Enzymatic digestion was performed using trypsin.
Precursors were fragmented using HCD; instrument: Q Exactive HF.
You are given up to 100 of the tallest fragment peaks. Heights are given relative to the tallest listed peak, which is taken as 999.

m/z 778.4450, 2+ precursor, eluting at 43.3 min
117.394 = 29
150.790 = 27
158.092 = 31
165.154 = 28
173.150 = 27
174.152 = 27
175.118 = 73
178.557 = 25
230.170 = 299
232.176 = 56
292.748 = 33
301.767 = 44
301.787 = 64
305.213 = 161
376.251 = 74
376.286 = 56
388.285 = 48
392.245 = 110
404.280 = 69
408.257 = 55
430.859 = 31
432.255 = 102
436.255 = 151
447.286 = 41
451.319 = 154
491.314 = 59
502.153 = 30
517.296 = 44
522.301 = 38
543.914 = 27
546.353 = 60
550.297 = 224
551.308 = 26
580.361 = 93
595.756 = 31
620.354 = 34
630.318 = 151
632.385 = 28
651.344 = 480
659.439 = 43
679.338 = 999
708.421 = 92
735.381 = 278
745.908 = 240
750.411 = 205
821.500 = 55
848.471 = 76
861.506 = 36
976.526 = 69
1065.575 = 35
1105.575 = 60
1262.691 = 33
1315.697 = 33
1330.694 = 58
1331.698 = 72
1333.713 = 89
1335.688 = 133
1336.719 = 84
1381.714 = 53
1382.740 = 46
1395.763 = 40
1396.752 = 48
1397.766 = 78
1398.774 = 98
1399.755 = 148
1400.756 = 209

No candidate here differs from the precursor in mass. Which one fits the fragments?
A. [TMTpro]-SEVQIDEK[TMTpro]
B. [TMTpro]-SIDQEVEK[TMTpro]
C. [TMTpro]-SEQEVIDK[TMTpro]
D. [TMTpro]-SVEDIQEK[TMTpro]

Pick D, [TMTpro]-SVEDIQEK[TMTpro].

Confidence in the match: confident
Matched peaks: 305.213 [whole tag] | 392.245 [b(1)] | 451.319 [y(1)] | 491.314 [b(2)] | 580.361 [y(2)] | 620.354 [b(3)] | 708.421 [y(3)] | 735.381 [b(4)] | 821.500 [y(4)] | 848.471 [b(5)] | 976.526 [b(6)] | 1065.575 [y(6)] | 1105.575 [b(7)]